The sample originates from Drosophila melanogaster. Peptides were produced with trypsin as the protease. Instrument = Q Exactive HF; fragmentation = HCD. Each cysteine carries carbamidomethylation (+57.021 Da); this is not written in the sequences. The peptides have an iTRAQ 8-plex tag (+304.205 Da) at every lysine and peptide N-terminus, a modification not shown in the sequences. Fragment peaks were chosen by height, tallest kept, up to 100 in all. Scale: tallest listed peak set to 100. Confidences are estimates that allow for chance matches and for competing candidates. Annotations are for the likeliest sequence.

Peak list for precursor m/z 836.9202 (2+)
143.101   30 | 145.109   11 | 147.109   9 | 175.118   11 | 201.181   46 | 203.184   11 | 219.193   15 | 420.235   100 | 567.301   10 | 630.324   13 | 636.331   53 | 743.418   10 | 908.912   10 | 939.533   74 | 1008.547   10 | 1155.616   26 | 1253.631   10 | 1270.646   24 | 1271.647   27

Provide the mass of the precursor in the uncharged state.
Multiplying (m/z − 1.00728) by 2 gives a neutral mass of 1671.826 Da.

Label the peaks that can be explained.
175.118  y1 +R
630.324  y6
743.418  y7 +I
939.533  y9 +PV
420.235  b1 +D
567.301  b2 +F
1008.547  y10-H3PO4
1155.616  y11-H3PO4
636.331  b3-H3PO4

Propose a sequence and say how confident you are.
DFS[+79.9663]PVIGQNVGR (0.99)

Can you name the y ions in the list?
y1, y6, y7 and y9.

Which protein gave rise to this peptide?
Ubiquitin carboxyl-terminal hydrolase (Usp8, Q8MQX4), residues 549 to 560 (other genes whose proteins hold it: 1).

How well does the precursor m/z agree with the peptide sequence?
The mass error is -1.8 ppm, as the calculated m/z is 836.9217.